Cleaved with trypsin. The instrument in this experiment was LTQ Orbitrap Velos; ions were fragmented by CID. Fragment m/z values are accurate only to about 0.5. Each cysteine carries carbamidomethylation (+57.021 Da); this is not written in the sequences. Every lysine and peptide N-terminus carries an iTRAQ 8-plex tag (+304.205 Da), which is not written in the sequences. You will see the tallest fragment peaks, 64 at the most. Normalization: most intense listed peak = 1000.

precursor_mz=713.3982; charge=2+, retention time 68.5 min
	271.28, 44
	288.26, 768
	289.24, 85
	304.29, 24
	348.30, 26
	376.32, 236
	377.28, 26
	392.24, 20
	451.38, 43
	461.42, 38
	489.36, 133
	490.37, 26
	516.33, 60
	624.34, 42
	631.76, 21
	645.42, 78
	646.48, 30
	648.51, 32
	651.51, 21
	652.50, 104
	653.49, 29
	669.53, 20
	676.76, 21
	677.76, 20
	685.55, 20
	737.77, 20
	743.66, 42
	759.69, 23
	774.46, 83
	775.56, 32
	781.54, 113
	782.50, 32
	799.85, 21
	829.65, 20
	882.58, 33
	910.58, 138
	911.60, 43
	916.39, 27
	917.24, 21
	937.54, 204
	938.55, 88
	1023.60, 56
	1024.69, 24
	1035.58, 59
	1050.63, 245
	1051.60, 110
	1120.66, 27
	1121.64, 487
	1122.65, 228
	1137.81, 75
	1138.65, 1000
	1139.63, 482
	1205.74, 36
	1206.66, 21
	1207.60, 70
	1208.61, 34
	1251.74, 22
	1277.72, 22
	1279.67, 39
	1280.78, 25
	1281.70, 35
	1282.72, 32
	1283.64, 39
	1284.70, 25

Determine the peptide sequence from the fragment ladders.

The precursor m/z of 713.3982 at charge 2+ translates to a neutral mass of 1424.782 Da.

Starting from water plus a proton (19.018), the y series reads from the C-terminus:
y2 288.26: +269.24 = a gap, perhaps L/I + R
y4 516.33: +228.07 = a gap, perhaps D + L/I, or E + V, or M + P, or N + N
y5 645.42: +129.09 = E
y6 774.46: +129.04 = E
y7 937.54: +163.08 = Y
y8 1050.63: +113.09 = L/I
Step from the last y ion to MH+: 375.16 = A with the terminal +304.21

The b ions, taken from the N-terminus, build up from a proton (1.007):
b1 376.32: +375.31 = A with the terminal +304.21
b2 489.36: +113.04 = L/I
b3 652.50: +163.14 = Y
b4 781.54: +129.04 = E
b5 910.58: +129.04 = E
b6 1023.60: +113.02 = L/I
b7 1138.65: +115.05 = D
b8 1251.74: +113.09 = L/I
Delta mass, final b ion to full peptide (MH+ minus water): 156.04 = R

The spectrum is assigned to ALYEELDLR, calculated mass 1424.782 Da. These steps cannot tell L from I.

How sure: high
Peak labels:
mz,ion
271.28,y2-NH3
288.26,y2
348.30,a1
376.32,b1
377.28,b1 iso1
461.42,a2
489.36,b2
490.37,b2 iso1
516.33,y4
645.42,y5
646.48,y5 iso1
652.50,b3
653.49,b3 iso1
774.46,y6
775.56,y6 iso1
781.54,b4
782.50,b4 iso1
882.58,a5
910.58,b5
911.60,b5 iso1
937.54,y7
938.55,y7 iso1
1023.60,b6
1024.69,b6 iso1
1050.63,y8
1051.60,y8 iso1
1120.66,b7-H2O
1121.64,b7-NH3
1122.65,b7-NH3 iso1
1138.65,b7
1139.63,b7 iso1
1251.74,b8